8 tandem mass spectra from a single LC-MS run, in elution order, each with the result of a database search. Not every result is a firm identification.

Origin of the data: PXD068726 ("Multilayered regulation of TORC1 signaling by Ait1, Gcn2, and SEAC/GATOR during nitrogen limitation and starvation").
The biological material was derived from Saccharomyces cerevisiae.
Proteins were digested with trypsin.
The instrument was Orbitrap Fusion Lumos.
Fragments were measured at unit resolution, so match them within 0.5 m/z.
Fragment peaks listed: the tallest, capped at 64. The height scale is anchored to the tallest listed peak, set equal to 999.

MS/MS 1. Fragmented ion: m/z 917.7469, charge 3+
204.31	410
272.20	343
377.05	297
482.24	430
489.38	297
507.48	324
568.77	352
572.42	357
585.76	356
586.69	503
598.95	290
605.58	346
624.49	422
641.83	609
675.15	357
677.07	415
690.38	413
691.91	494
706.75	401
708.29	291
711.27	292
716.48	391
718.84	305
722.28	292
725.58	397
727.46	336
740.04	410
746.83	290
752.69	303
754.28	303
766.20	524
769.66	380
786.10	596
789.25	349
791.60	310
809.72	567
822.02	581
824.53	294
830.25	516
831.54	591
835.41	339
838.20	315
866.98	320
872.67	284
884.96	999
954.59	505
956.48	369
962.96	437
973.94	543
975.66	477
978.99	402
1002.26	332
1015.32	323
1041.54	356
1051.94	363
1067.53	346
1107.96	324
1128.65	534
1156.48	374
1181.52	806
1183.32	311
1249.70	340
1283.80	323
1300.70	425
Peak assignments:
954.59 y9
1041.54 y10
1128.65 y11
1300.70 y13
791.60 y16^2
711.27 y14-17^2
722.28 y21-18^3
677.07 b14-98^2
727.46 b15-98^2
884.96 parent-98^3
Suggested sequence: LPSSSPHS(+79.97)QAPSGHTASSSTNTSSTTR picked at isotope +1
Reliability: uncertain, 40%
Not ruled out: LPSSS(+79.97)PHSQAPSGHTASSSTNTSSTTR picked at isotope +1 (outside chance, 20%); LPSSSPHSQAPS(+79.97)GHTASSSTNTSSTTR picked at isotope +1 (outside chance, 20%)

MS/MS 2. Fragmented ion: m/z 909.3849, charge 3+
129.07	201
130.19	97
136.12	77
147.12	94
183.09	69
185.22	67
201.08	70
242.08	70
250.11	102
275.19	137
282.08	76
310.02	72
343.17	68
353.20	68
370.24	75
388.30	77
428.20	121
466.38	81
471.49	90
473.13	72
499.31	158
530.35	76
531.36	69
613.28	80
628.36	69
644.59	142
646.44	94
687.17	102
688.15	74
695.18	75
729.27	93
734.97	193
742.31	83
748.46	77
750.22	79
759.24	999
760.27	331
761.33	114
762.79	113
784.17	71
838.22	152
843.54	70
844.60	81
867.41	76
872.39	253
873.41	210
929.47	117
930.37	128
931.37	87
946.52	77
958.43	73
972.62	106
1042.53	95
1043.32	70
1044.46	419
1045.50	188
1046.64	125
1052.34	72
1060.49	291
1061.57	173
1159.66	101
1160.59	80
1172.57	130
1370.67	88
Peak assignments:
147.12 y1
275.19 y2
388.30 y3
646.44 y5
343.17 b3
759.24 b7
872.39 b8
929.47 b9
1044.46 b10
1172.57 b11
734.97 b13^2
784.17 b14^2
370.24 y3-18
499.31 y4-18
628.36 y5-18
466.38 y8-98^2
1060.49 y9-98
1159.66 y10-98
742.31 b7-17
1370.67 b13-98
843.54 b16-98^2
129.07 a1 or y1-18
760.27 b7+i
1045.50 b10+i
1061.57 y9-98+i
1160.59 y10-98+i
Suggested sequence: RDAETADIGDQS(+79.97)EVESDT(+79.97)EELKK picked at isotope +1
Reliability: favoured, 65%
Not ruled out: RDAETADIGDQS(+79.97)EVES(+79.97)DTEELKK picked at isotope +1 (outside chance, 35%)
Protein's organism: Saccharomyces cerevisiae

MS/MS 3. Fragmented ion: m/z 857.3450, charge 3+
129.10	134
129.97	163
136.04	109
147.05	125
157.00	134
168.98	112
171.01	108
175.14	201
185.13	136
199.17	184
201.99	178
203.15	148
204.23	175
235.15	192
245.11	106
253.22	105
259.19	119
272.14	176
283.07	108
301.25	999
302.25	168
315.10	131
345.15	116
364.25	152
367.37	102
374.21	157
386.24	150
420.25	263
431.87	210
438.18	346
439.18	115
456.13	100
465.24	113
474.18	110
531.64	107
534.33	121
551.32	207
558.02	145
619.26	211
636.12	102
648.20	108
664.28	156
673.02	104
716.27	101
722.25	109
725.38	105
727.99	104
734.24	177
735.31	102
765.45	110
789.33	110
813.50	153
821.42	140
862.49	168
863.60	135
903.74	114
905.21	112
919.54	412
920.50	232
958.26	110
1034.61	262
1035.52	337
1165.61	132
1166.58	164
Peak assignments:
147.05 y1
204.23 y2
301.25 y3
438.18 y4
551.32 y5
664.28 y6
765.45 y7
862.49 y8
431.87 y8^2
919.54 y9
1034.61 y10
1165.61 y11
648.20 y12^2
129.10 y1-18
420.25 y4-18
534.33 y5-17
185.13 b2-18
272.14 b3-18
474.18 b5-17
175.14 a2
439.18 y4+i
920.50 y9+i
Suggested sequence: DSSNSEDS(+79.97)EDEEMDGPTLLHPGK picked at isotope +1
Reliability: probable, 90%
Not ruled out: nothing close
Theoretical neutral mass: 2567.9847 Da; Protein's organism: Saccharomyces cerevisiae; Order not shown by the fragments: D1-E11

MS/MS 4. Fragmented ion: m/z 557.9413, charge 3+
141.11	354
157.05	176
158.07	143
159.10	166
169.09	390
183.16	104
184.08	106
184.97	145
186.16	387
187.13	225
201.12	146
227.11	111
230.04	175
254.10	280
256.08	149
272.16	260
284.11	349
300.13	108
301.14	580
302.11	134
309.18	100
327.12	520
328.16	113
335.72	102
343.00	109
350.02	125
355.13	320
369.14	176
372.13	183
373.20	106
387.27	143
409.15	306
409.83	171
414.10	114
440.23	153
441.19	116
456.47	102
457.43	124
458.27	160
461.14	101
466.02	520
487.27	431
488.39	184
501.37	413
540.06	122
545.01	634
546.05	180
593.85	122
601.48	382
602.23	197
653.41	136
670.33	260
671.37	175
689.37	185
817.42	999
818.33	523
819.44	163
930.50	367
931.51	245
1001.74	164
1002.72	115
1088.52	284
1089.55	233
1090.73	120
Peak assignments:
487.27 y4
601.48 y5
458.27 y7^2
593.85 y10^2
186.16 b2
301.14 b3
372.13 b4
670.33 y6-98
466.02 y8-98^2
1088.52 y10-98
545.01 y10-98^2
169.09 b2-17
284.11 b3-17
355.13 b4-17
501.37 y9-98^2 or y14-98^3
488.39 y4+i
1089.55 y10-98+i
Suggested sequence: ANDALSAIFS(+79.97)NPSRK picked at isotope +1
Reliability: secure, 99%
Not ruled out: nothing close
Theoretical neutral mass: 1669.7825 Da; Protein's organism: Saccharomyces cerevisiae; Order not shown by the fragments: A1-N2, S6-I8, F9-S10, P12-K15

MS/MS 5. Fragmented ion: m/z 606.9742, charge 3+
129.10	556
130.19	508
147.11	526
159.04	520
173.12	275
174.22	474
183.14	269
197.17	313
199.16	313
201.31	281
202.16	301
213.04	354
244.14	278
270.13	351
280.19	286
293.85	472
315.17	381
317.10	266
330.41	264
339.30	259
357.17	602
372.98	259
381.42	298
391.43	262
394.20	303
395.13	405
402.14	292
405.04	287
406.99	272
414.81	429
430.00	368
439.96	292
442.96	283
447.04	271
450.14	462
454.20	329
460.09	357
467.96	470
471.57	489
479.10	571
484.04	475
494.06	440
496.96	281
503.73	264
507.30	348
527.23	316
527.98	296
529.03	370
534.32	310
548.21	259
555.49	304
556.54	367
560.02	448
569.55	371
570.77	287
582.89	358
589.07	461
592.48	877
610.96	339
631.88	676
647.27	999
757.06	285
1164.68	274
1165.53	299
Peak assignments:
147.11 y1
479.10 y4
592.48 y5
1165.53 y10
631.88 y11^2
202.16 b2
315.17 b3
556.54 b5
129.10 y1-18
1164.68 y11-98
174.22 a2
Suggested sequence: NSLIKPMSS(+79.97)TSLANFK picked at isotope +1
Reliability: outside chance, 25%
Not ruled out: NSLIKPMS(+79.97)STSLANFK picked at isotope +1 (outside chance, 20%); NSLIKPMSSTS(+79.97)LANFK picked at isotope +1 (outside chance, 20%); NSLIKPMSST(+79.97)SLANFK picked at isotope +1 (outside chance, 20%)
Protein's organism: Saccharomyces cerevisiae

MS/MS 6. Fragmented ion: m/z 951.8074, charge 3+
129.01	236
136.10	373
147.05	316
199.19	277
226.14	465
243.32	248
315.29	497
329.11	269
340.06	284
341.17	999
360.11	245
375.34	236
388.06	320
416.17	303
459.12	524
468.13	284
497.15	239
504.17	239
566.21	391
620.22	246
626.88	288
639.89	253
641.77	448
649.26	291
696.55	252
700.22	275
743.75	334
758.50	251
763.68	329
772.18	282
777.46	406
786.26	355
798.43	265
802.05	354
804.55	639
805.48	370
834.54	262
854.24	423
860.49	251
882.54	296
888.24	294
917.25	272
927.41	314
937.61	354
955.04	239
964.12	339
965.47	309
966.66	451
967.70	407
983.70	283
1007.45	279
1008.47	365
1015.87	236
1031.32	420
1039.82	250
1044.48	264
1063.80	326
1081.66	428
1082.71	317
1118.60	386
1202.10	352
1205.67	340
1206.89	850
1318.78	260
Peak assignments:
375.34 y3
504.17 y4
804.55 y7
1031.32 y9
1118.60 y10
1205.67 y11
1318.78 y12
700.22 b6
1081.66 b9
199.19 b2-17
882.54 b8-98
983.70 b9-98
805.48 y7+i
1082.71 b9+i
Suggested sequence: TNTNRLS(+79.97)ITPQDIISSNIGENELSR picked at isotope +1
Reliability: uncertain, 55%
Not ruled out: T(+79.97)NTNRLSITPQDIISSNIGENELSR picked at isotope +1 (outside chance, 20%); TNTNRLSIT(+79.97)PQDIISSNIGENELSR picked at isotope +1 (outside chance, 15%)
Protein's organism: Saccharomyces cerevisiae

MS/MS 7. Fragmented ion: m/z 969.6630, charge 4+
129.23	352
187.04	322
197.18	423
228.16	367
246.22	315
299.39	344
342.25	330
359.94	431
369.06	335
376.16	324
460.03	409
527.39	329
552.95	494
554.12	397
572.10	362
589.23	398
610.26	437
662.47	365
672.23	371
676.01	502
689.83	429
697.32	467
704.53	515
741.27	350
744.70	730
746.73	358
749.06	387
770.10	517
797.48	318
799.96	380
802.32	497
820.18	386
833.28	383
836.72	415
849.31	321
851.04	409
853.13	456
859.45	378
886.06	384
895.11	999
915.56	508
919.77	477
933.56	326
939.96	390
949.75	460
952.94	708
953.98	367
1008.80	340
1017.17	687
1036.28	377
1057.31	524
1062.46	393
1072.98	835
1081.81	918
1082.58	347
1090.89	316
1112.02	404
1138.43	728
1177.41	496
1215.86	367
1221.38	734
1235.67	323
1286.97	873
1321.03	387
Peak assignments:
460.03 y4
589.23 y5
704.53 y6
833.28 y7
1017.17 y18^2
1081.81 y19^2
1138.43 y20^2
246.22 b3
Suggested sequence: SSAAAS(+79.97)DNDSIDAISDLEEDANDGLVDRDEDEGVER picked at isotope +1
Reliability: outside chance, 30%
Not ruled out: SSAAASDNDS(+79.97)IDAISDLEEDANDGLVDRDEDEGVER picked at isotope +1 (outside chance, 25%); SSAAASDNDSIDAIS(+79.97)DLEEDANDGLVDRDEDEGVER picked at isotope +1 (outside chance, 25%); SS(+79.97)AAASDNDSIDAISDLEEDANDGLVDRDEDEGVER picked at isotope +1 (outside chance, 5%)
Protein's organism: Saccharomyces cerevisiae

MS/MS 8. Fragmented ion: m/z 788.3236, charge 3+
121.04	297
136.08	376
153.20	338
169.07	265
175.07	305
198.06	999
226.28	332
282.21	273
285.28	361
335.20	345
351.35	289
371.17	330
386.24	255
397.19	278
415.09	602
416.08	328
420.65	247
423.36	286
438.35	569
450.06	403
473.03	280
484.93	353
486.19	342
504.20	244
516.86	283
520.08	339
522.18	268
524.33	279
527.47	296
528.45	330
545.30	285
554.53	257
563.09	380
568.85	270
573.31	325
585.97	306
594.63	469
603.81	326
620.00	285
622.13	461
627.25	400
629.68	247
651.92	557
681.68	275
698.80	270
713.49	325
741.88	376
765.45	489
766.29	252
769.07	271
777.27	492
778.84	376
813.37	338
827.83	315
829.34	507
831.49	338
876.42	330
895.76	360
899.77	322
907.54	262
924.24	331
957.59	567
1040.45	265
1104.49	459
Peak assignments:
175.07 y1
627.25 y5
829.34 y7
1104.49 y9
777.27 b8
522.18 b10^2
629.68 b12^2
198.06 b3-18
516.86 b11-98^2
473.03 b10-98^2 or b9^2
Suggested sequence: GSAFSPDDS(+79.97)VSQFQSDGFM(+15.99)TR picked at isotope +1
Reliability: uncertain, 50%
Not ruled out: GSAFSPDDSVS(+79.97)QFQSDGFM(+15.99)TR picked at isotope +1 (outside chance, 25%); GSAFS(+79.97)PDDSVSQFQSDGFM(+15.99)TR picked at isotope +1 (outside chance, 20%)
Protein's organism: Saccharomyces cerevisiae